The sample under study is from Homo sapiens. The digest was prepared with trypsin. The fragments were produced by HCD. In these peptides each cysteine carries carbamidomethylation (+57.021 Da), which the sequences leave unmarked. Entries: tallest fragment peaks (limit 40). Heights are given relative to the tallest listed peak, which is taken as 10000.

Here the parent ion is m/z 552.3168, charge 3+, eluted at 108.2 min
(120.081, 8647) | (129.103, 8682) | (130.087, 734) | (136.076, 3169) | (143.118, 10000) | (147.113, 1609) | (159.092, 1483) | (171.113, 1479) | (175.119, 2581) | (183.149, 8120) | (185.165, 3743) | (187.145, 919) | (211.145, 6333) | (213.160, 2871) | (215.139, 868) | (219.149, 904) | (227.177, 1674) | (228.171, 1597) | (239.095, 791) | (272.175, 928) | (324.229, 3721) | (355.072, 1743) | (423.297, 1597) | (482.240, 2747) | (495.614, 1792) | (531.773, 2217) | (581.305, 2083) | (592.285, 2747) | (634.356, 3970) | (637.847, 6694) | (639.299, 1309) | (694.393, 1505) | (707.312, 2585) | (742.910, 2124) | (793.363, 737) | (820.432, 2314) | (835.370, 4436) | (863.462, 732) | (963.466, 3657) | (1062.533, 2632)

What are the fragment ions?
{"y1 +R": 175.119, "y5": 592.285, "y6 +D": 707.312, "y7 +Q": 835.370, "y8 +K": 963.466, "y8++": 482.240, "y9 +V": 1062.533, "y9++": 531.773, "y10++ +V": 581.305, "y11++ +L": 637.847, "y12++ +L": 694.393, "y13++ +P": 742.910, "y13+++": 495.614, "b2 +GI": 171.113, "a2": 143.118, "int. IP-CO": 183.149, "int. LV-CO": 185.165, "int. IP": 211.145, "int. LV": 213.160, "int. LL": 227.177, "int. VK": 228.171, "int. IPL": 324.229, "int. PLLV": 423.297}

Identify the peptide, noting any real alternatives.
GIPLLVVKQDGCSLR
Reliability: 99%
Other candidates: none